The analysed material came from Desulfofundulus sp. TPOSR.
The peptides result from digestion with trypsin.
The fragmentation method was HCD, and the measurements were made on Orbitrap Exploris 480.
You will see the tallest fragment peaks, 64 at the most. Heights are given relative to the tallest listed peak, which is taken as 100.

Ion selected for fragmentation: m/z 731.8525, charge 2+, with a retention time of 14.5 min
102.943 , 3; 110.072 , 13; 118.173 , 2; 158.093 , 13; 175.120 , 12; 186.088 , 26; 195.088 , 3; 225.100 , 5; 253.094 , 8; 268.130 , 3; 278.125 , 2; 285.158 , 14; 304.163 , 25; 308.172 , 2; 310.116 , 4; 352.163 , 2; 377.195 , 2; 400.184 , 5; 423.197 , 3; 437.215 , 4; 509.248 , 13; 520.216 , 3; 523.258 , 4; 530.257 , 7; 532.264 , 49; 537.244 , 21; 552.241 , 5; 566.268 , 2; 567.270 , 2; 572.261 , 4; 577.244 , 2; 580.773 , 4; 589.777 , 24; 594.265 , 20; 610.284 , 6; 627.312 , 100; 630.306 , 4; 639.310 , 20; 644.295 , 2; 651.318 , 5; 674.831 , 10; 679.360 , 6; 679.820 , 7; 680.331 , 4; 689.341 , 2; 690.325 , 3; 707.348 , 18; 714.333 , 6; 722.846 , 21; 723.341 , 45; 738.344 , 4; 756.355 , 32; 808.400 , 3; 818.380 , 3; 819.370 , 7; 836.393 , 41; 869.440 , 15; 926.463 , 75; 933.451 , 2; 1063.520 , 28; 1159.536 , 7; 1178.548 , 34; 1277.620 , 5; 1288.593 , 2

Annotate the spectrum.
110.072 immonium H, 158.093 a2, 175.120 y1, 186.088 b2, 195.088 int(HG), 225.100 int(DH-CO), 253.094 int(DH), 268.130 b3-NH3, 285.158 b3, 304.163 y2, 308.172 int(HGI), 310.116 int(DHG), 352.163 int(VDH), 400.184 b4, 423.197 int(AVDH), 437.215 int(HGIE), 509.248 a5, 520.216 b5-NH3, 523.258 y9-H2O++, 530.257 y4, 532.264 y9++, 537.244 b5, 566.268 a6, 577.244 b6-NH3, 580.773 y10-H2O++, 589.777 y10++, 594.265 b6, 610.284 y5-NH3, 627.312 y5, 630.306 y11-H2O++, 639.310 y11++, 674.831 y12++, 689.341 b7-H2O, 690.325 b7-NH3, 707.348 b7, 722.846 precursor-H2O++, 723.341 precursor-NH3++, 738.344 y6-H2O, 756.355 y6, 808.400 a8, 818.380 b8-H2O, 819.370 b8-NH3, 836.393 b8, 869.440 y7, 926.463 y8, 933.451 b9, 1063.520 y9, 1159.536 b11, 1178.548 y10, 1277.620 y11, 1288.593 b12

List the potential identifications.
NAVDHGIEPPEER
Confidence: 0.99

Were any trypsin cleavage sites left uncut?
No missed sites.

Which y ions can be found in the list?
y1, y2, y4, y5, y6, y7, y8, y9, y10, y11 and y12.

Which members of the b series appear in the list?
b2, b3, b4, b5, b6, b7, b8, b9, b11 and b12.